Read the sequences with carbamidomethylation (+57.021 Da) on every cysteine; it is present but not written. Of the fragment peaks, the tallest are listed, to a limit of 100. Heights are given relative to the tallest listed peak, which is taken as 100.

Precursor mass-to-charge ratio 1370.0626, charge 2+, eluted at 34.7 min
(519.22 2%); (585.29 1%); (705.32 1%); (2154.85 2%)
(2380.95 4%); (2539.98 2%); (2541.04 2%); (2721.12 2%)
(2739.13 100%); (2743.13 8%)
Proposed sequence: SISAPEPTGEGDWAGDYGEDSVGDDGR - tentative, 60%
Assigned peaks:
* 519.22 = y5
* 585.29 = b6
* 705.32 = y7
* 2154.85 = y21
* 2380.95 = y23
* 2739.13 = precursor

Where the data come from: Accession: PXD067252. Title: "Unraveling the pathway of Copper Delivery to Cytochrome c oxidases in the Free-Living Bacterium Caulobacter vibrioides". Species: Caulobacter vibrioides NA1000. Sample conditions: strain: NA1000; material: whole cells. Protease for the digest: trypsin. The instrument was timsTOF Pro.